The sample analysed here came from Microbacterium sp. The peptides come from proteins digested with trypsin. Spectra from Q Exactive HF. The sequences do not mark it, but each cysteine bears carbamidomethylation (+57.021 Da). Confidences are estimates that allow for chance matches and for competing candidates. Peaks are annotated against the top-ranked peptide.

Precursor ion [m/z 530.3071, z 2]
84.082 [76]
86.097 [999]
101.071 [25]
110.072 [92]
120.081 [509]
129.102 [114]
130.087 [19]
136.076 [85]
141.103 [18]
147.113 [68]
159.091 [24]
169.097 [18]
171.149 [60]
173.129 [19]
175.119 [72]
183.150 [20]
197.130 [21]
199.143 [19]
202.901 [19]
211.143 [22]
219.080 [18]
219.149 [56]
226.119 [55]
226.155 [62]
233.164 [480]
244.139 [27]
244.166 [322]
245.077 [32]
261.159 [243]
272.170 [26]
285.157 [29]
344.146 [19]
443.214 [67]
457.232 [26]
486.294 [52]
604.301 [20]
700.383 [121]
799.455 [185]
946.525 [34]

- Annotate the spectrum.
  y1 +K at 147.113, y2 +P at 244.166, y4 +EL at 486.294, y6 +VD at 700.383, y7 +V at 799.455, y8 +F at 946.525, b2 +IF at 261.159, y1-H2O at 129.102, y1-NH3 at 130.087, y2-H2O at 226.155, a2 at 233.164, internal VV-CO at 171.149, internal LP-CO at 183.150, internal VV at 199.143, internal LP at 211.143, internal DE at 245.077, internal VDE at 344.146, internal VVDE at 443.214, internal VDEL at 457.232, imm. K-NH3 at 84.082, imm. L/I at 86.097, imm. F at 120.081

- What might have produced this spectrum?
  * IFVVDELPK - 0.99

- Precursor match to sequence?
  Since the calculated m/z is 530.3079, the error works out to -1.5 ppm.

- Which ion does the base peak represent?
  Identity of m/z 86.097: imm. L/I - the immonium ion of leucine or isoleucine.